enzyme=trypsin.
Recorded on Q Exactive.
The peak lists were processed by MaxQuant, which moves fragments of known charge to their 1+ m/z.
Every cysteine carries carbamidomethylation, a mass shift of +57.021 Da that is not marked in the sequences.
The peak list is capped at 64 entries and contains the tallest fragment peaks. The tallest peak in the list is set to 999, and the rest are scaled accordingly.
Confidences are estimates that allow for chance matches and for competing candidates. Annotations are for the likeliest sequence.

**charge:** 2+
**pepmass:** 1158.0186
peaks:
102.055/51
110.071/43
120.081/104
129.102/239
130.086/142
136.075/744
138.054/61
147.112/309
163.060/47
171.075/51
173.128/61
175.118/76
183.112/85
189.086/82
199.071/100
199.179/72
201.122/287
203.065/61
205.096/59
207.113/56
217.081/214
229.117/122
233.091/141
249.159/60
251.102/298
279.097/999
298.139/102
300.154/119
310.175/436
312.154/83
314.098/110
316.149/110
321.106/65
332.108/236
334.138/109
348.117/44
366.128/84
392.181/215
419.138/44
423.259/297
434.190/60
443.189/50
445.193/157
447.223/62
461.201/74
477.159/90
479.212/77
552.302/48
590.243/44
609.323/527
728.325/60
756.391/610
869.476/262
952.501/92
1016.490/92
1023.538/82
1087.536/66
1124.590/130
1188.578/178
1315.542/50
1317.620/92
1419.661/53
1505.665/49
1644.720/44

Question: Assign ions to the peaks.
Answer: 279.097 -> b2+, 136.075 -> imm(Y), 756.391 -> y6+, 609.323 -> y5+, 310.175 -> y2+, 147.112 -> y1+, 251.102 -> a2+, 423.259 -> y3+, 201.122 -> int(LS), 869.476 -> y7+, 129.102 -> y1-H2O+, 332.108 -> int(SED), 392.181 -> b3+, 217.081 -> int(SE), 445.193 -> int(DLSE), 130.086 -> y1-NH3+, 1124.590 -> y10-CH4SO+, 229.117 -> int(DL), 300.154 -> int(GEL), 314.098 -> int(SED-H2O), 316.149 -> int(DLS), 334.138 -> int(FGE), 120.081 -> imm(F), 298.139 -> int(DLS-H2O), 199.071 -> int(SE-H2O), 183.112 -> int(LS-H2O), 189.086 -> int(ST), 479.212 -> b4+, 461.201 -> b4-H2O+, 1087.536 -> y9+, 447.223 -> int(IFGE), 203.065 -> int(DS), 173.128 -> int(LS-CO), 205.096 -> int(FG), 102.055 -> imm(E), 171.075 -> int(ST-H2O), 552.302 -> y4+, 590.243 -> b5-H2O+, 419.138 -> int(SEDS)

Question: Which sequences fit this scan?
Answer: YDLSEDSSTETAM[+15.9949]IFGELYK (firm, 99%)

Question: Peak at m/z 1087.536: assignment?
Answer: The peak at m/z 1087.536 is y9+: the last 9 residues (AMIFGELYK), charge 1+.

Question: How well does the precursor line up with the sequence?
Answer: The deviation from the calculated m/z of 1158.0172 is +1.2 ppm.

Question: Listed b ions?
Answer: b2, b3 and b4.